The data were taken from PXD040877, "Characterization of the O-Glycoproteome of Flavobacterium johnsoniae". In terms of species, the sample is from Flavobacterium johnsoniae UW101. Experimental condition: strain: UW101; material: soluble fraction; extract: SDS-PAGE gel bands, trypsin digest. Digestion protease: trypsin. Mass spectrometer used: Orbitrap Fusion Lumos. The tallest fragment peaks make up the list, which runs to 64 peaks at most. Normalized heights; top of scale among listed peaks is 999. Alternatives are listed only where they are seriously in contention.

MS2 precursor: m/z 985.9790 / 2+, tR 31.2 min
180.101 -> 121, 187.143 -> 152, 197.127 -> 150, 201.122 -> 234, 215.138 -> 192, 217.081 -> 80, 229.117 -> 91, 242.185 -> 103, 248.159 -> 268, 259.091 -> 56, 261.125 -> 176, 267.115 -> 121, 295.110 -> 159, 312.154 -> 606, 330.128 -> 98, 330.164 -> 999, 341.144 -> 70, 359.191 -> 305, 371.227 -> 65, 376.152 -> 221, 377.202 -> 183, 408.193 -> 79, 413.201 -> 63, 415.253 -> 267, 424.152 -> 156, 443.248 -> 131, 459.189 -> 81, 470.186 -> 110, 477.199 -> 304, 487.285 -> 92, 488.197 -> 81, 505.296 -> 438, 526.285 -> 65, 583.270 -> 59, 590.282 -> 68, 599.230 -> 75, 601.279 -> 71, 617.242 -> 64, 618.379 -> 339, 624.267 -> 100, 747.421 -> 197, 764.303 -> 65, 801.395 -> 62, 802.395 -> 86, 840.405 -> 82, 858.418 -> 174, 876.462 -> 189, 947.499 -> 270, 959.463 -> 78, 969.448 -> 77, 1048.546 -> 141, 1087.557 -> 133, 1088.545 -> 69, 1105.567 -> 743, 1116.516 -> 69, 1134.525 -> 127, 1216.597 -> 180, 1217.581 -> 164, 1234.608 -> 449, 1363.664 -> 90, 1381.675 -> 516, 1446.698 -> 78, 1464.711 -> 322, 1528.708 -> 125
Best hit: ITDIM[+15.9949]FEGTAEELKETK
Estimated probability: 0.99
Calculated monoisotopic mass: 1969.9554 Da
Matched intensity: 85%
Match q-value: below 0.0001
Protein: Malonyl CoA-acyl carrier protein transacylase (Fjoh_1730, A5FJ54)
Protein positions: 42-58
Species: Flavobacterium johnsoniae
Observed mass: 1969.943 Da
Stretches of unproven order: I1-T2, T16-K17
Interpreted peaks: b3 330.16; y10 1105.57; b3-H2O 312.15; y12 1381.68; y11 1234.61; y4 505.30; y5 618.38; y13-CH4SO 1464.71; y3-H2O 359.19; int. TDIM[+15.9949] 477.20; y8 947.50; y2 248.16; a4 415.25; int. DI-CO 201.12; int. DIM[+15.9949] 376.15; y6 747.42; b2 215.14; y7 876.46; y3 377.20; y11-H2O 1216.60; int. IM[+15.9949] 261.13; y11-NH3 1217.58; int. M[+15.9949]F 295.11; int. M[+15.9949]FE 424.15; a2 187.14; b2-H2O 197.13; y9 1048.55; y10-H2O 1087.56; b4 443.25; y13 1528.71; int. M[+15.9949]F-CO 267.12; int. LK 242.19; int. AEE 330.13; y4-H2O 487.29; int. DI 229.12; y12-H2O 1363.66; b7-CH4SO 802.40; int. TD 217.08; int. IM[+15.9949]F 408.19; y10-NH3 1088.55; b5 590.28; int. ELK 371.23; b5-CH4SO 526.29; int. EE 259.09